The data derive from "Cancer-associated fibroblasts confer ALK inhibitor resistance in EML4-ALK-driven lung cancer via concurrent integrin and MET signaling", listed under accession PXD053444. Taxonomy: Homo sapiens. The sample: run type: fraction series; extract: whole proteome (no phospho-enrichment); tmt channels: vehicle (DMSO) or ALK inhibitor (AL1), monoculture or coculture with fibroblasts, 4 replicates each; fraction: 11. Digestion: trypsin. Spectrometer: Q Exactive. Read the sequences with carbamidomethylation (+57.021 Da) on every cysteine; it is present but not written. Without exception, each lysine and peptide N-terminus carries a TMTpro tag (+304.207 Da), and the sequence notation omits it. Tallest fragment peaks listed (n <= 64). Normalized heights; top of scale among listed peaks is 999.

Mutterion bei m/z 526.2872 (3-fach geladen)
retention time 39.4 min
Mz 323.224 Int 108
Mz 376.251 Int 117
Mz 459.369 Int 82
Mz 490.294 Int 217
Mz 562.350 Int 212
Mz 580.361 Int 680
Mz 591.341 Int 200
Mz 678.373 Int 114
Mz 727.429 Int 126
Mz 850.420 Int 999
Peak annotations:
| m/z | ion |
|---|---|
| 376.25 | b1+ |
| 490.29 | b2+ |
| 562.35 | y2-H2O+ |
| 580.36 | y2+ |
| 591.34 | b3+ |
| 678.37 | b4+ |
| 727.43 | y3+ |
| 850.42 | b6+ |
What it could be:
#1 ANTSGDFEK	very high
Molecular formula: C56[13C]14H111N13[15N]4O23
Precursor error: +0.5 ppm
Precursor neutral mass: 1575.840 Da
Order taken from the database: G5-D6, E8-K9